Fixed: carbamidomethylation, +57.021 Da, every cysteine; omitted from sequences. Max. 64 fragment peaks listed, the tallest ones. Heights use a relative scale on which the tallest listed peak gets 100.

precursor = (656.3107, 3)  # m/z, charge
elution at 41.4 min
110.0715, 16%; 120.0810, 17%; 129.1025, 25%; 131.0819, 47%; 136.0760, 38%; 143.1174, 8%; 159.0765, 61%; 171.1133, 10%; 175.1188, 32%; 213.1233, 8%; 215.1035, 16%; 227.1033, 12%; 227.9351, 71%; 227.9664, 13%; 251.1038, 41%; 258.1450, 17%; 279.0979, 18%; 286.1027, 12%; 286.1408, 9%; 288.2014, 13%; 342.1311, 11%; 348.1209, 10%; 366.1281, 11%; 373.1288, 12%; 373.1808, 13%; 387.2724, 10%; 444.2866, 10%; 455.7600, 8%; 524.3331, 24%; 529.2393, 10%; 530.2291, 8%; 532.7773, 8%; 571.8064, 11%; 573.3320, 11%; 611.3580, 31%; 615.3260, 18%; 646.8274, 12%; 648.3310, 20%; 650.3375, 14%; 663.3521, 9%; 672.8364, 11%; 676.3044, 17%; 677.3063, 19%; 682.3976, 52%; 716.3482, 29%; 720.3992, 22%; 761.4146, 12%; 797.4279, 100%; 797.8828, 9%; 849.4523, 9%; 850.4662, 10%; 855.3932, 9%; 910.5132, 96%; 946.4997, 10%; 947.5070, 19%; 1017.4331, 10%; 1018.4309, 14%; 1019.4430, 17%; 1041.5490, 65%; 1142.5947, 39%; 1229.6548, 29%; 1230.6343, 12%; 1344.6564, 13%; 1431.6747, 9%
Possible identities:
* SAVDYSDSTMLDASHVLR [confident]
Theoretical neutral mass: 1965.9102 Da; Error: +0.0 ppm; Explained intensity: 64%; Backbone bonds with an ion: 16 of 17; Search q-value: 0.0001; Observed mass: 1965.910 Da; Order not fixed by the main ion series: S1-A2
Fragment assignments: 175.1188 (y(1) +R) | 288.2014 (y(2) +L) | 387.2724 (y(3) +V) | 524.3331 (y(4) +H) | 611.3580 (y(5) +S) | 682.3976 (y(6) +A) | 797.4279 (y(7) +D) | 910.5132 (y(8) +L) | 455.7600 (y(8)++) | 1041.5490 (y(9) +M) | 1142.5947 (y(10) +T) | 571.8064 (y(10)++) | 615.3260 (y(11)++ +S) | 1344.6564 (y(12) +D) | 672.8364 (y(12)++) | 1431.6747 (y(13) +S) | 716.3482 (y(13)++) | 797.8828 (y(14)++ +Y) | 855.3932 (y(15)++ +D) | 159.0765 (b(2) +SA) | 258.1450 (b(3) +V) | 131.0819 (a(2)) | 143.1174 (internal AV-CO) | 171.1133 (internal AV) | 215.1035 (internal VD) | 251.1038 (internal YS) | 279.0979 (internal DY) | 286.1408 (internal AVD) | 348.1209 (internal DYS-H2O) | 366.1281 (internal DYS) | 110.0715 (imm. H) | 136.0760 (imm. Y)
Likely co-fragmented peptide: ERNEFPEDPEFEAVVR (3+), giving 529.2393 (b(4)) | 573.3320 (y(5)) | 676.3044 (b(5)) | 720.3992 (y(6)) | 849.4523 (y(7)) | 946.4997 (y(8)) | 1017.4331 (b(8))

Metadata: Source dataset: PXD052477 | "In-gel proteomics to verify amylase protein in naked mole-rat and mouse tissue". Species listed for the study: Mus musculus and Heterocephalus glaber. Experimental condition: extract: in-gel tryptic digest. Proteins were digested with trypsin. Mass spectrometer: Orbitrap Exploris 480. Fragmentation method: HCD.